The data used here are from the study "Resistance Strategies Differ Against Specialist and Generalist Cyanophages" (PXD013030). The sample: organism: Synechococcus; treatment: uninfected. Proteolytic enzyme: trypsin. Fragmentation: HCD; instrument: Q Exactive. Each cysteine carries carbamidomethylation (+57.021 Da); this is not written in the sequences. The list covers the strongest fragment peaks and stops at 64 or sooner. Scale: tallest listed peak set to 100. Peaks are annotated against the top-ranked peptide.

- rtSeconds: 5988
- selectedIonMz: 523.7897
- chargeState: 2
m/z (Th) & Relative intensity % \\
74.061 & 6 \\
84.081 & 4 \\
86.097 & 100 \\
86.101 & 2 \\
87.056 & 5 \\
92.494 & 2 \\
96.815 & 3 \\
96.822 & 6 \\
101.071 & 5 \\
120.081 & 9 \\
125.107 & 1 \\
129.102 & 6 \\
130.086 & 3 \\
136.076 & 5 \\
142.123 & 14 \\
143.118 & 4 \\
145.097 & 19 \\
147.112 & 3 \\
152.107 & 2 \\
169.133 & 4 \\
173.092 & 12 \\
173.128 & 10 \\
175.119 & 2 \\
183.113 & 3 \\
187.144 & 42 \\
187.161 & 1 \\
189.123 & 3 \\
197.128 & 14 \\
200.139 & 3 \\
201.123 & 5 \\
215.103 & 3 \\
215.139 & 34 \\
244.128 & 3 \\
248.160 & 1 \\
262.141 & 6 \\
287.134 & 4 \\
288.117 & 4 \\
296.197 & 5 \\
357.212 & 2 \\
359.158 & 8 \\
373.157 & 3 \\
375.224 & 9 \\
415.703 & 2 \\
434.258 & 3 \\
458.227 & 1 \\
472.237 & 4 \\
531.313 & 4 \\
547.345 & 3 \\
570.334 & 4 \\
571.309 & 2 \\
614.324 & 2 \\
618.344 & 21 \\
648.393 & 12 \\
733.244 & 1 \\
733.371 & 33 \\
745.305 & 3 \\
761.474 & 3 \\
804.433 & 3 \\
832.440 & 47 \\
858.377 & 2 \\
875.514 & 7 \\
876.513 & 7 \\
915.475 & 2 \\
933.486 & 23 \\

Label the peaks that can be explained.
147.112,y1 +K
262.141,y2 +D
375.224,y3 +L
531.313,y5 +GV
618.344,y6 +S
733.371,y7 +D
832.440,y8 +V
933.486,y9 +T
215.139,b2 +IT
129.102,y1-H2O
130.086,y1-NH3
244.128,y2-H2O
357.212,y3-H2O
915.475,y9-H2O
197.128,b2-H2O
296.197,b3-H2O
187.144,a2
173.128,int TV-CO
183.113,int TV-H2O
201.123,int TV
215.103,int VD
359.158,int VDSG
74.061,immonium T
84.081,immonium K-NH3
86.097,immonium L/I

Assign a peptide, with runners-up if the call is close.
ITVDSGVLDK
Certainty: 99%
Probably mixed in: TANITLSVTK (2+, m/z 524.31): b2 173.092, y2 248.160, b3 287.134, y4 434.258, y5 547.345, y6 648.393, y7 761.474, y8 875.514